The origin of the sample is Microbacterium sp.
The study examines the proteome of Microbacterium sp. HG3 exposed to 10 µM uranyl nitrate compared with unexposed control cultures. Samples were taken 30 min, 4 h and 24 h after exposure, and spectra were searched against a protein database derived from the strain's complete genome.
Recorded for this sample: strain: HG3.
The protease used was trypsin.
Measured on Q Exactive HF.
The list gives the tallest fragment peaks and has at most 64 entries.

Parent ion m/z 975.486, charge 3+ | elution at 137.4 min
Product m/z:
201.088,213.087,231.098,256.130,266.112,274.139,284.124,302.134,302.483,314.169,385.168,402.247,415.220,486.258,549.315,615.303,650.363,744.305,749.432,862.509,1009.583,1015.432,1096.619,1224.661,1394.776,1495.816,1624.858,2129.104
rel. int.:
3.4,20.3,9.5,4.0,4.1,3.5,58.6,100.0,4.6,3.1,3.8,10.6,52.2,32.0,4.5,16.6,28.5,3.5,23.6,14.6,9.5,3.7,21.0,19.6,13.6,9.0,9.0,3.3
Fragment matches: 402.247 y3, 549.315 y4, 650.363 y5, 749.432 y6, 862.509 y7, 1009.583 y8, 1096.619 y9, 1224.661 y10, 1394.776 y12, 1495.816 y13, 1624.858 y14, 231.098 b2, 302.134 b3, 415.220 b4, 486.258 b5, 615.303 b6, 213.087 b2-H2O, 284.124 b3-H2O, 274.139 a3, 201.088 int. AE, 314.169 int. IAE
Possible sequences: {"(+42.01)-STAIAEAPADTTEETGIQSFIVTFNIR": "99%"}
Chemical formula: C128H202N32O46
Calculated monoisotopic mass: 2923.4451 Da
Matched intensity: 94%
Bonds covered: 16 of 26
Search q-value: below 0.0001
Measured neutral mass: 2923.436 Da